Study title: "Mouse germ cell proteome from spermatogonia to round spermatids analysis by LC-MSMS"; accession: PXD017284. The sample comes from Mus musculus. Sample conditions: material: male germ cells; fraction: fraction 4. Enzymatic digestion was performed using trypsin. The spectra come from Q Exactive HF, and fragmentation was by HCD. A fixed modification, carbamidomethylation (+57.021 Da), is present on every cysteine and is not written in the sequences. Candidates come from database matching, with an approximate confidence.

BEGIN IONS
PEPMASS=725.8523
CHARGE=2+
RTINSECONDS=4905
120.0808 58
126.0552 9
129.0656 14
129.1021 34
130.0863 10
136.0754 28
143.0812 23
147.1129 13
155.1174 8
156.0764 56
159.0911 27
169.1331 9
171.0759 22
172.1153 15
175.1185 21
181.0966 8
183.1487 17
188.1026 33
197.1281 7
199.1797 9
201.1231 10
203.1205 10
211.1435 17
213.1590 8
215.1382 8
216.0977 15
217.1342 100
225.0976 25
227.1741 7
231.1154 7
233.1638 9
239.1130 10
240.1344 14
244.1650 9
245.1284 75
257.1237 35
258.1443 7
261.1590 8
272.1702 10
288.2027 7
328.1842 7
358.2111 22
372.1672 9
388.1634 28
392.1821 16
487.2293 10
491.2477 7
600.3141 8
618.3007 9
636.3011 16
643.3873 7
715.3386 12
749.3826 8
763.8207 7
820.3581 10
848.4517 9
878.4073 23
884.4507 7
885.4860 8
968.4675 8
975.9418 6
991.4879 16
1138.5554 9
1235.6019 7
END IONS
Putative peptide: NTPFLYDLVMTH (very high)
Calculated monoisotopic mass: 1449.6962 Da | Cleavages seen: 10 of 11 | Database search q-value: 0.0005 | Measured neutral mass: 1449.690 Da | Specificity: one end was not made by the enzyme
Peak identities:
- 120.0808: immonium F
- 136.0754: immonium Y
- 156.0764: y(1)
- 188.1026: a(2)
- 216.0977: b(2)
- 239.1130: y(2)-H2O
- 257.1237: y(2)
- 328.1842: int. DLV
- 358.2111: int. PFL
- 388.1634: y(3)
- 392.1821: int. LYD
- 487.2293: y(4)
- 491.2477: int. YDLV
- 600.3141: y(5)
- 618.3007: y(10)++
- 636.3011: int. PFLYD
- 715.3386: y(6)
- 749.3826: int. PFLYDL
- 878.4073: y(7)
- 991.4879: y(8)
- 1138.5554: y(9)
- 1235.6019: y(10)